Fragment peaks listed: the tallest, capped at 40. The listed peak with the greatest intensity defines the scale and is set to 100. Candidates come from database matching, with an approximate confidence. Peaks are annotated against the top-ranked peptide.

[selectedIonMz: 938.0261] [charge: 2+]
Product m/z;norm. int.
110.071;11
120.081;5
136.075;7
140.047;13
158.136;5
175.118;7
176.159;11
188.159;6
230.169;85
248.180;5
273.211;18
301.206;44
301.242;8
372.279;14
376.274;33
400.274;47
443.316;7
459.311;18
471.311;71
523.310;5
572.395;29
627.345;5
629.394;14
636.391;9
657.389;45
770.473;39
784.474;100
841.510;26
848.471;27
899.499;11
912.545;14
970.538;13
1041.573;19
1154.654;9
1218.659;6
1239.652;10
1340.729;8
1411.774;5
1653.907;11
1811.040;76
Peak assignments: {"y1": 376.274, "y2": 523.310, "y3": 636.391, "y5": 848.471, "y9": 1218.659, "b1": 301.206, "b2": 400.274, "b3": 471.311, "b4": 657.389, "b5": 770.473, "b6": 841.510, "b7": 912.545, "b10": 1239.652, "y2-CH4SO": 459.311, "y3-CH4SO": 572.395, "y5-CH4SO": 784.474, "y6-CH4SO": 899.499, "y7-CH4SO": 970.538, "y8-CH4SO": 1041.573, "y9-CH4SO": 1154.654, "y10-CH4SO": 1340.729, "y11-CH4SO": 1411.774, "a1": 273.211, "a2": 372.279, "a3": 443.316, "a4": 629.394, "intact tag": 230.169}
Peptide: [TMT6plex]-AVAWLAADPDIM[Oxidation]K[TMT6plex] (very high)
Modifications: a TMT 6/10/11-plex tag on the N-terminus, oxidation on M12 and a TMT 6/10/11-plex tag on K13; Chemical formula: C80[13C]8H141N17[15N]2O23S; Calculated mass: 1874.0378 Da; Protein's organism: Nematostella vectensis; Order not fixed by the main ion series: P9-D10

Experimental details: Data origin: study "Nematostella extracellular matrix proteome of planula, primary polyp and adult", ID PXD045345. The sample was taken from Nematostella vectensis. Conditions of this sample: material: decellularized mesoglea (extracellular matrix). The digesting enzyme was trypsin. Data were collected on Q Exactive.